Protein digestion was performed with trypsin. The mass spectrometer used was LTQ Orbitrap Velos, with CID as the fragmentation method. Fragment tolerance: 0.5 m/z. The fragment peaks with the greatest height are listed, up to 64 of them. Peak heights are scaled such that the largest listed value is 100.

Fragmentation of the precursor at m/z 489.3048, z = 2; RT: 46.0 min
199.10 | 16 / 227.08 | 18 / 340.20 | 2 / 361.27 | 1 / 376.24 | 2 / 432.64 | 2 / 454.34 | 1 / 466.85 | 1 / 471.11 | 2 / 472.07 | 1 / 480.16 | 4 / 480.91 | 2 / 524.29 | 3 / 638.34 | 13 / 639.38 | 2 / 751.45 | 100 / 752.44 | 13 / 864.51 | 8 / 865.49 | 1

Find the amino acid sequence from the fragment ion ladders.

The neutral mass of the precursor (m/z 489.3048, 2+) is 976.595 Da.

Stepping through the y ions from the C-terminus, beginning from water plus a proton (19.018):
y? 361.27: +342.25 = a mass that would fit R + W
y? 524.29: +163.02 = Y
y? 638.34: +114.05 = N
y? 751.45: +113.11 = L/I
y? 864.51: +113.06 = L/I
The whole peptide (MH+) lies 113.09 above the last y ion, matching L/I

b ions, from the N-terminus, starting at a proton (1.007):
b2 227.08: +226.07 = a mass that would fit E + P, or L/I + L/I
b4 454.34: +227.26 = a mass that would fit A + R, or K/Q + V, or L/I + N

The steps fix LLLNY<gap 342.25>, where a mass stands for residues that they leave open. Mass does not tell L from I, so L stands for either.

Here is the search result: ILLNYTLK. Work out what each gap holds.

342.25 = TLK (calculated 342.227)
The peptide's calculated mass is 976.596 Da.

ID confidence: 0.99
Identified fragments:
mz,ion
199.10,a2
227.08,b2
361.27,y3
454.34,b4
480.16,prec-H2O++
524.29,y4
638.34,y5
639.38,y5 iso1
751.45,y6
752.44,y6 iso1
864.51,y7
865.49,y7 iso1